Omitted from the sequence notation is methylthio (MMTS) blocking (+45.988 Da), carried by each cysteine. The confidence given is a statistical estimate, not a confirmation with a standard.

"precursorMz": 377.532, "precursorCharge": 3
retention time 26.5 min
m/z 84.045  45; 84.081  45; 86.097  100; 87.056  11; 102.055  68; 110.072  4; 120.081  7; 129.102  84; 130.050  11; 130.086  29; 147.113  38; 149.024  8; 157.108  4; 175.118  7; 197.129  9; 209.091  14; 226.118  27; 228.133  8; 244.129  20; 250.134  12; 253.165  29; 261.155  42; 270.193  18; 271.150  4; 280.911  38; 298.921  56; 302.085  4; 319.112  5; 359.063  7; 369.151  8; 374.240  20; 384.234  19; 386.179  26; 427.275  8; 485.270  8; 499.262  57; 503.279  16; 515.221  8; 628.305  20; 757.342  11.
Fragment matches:
  84.045 E-H2O immonium
  84.081 K-NH3 immonium
  86.097 L/I immonium
  87.056 N immonium
  102.055 E immonium
  129.102 y1-H2O
  130.086 y1-NH3
  147.113 y1
  228.133 internal-LN
  244.129 y2-NH3
  250.134 b4++
  253.165 b2-NH3
  261.155 y2
  270.193 b2
  271.150 internal-RN
  374.240 y3
  384.234 b3
  386.179 internal-RND
  485.270 y4-H2O
  499.262 b4
  503.279 y4
  515.221 internal-RNDE
  628.305 b5
  757.342 b6
Candidates, best first:
  IRNDEELNK: very strong, 99%
Modified residues: none
Calculated mass: 1129.5728 Da
Share of listed intensity explained: 77%
Bonds covered: 7 of 8

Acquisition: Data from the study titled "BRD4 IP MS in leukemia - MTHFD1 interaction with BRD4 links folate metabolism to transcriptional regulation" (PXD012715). The sample analysed here came from Homo sapiens. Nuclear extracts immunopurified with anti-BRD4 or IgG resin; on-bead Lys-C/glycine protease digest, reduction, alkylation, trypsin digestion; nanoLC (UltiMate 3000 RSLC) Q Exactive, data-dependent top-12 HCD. Recorded for this sample: material: nuclear extract of leukemia cells; treatment: anti-BRD4 pull-down; extract: BRD4 immunopurification, on-bead digest. Proteolysis: trypsin. Acquired on Q Exactive with HCD.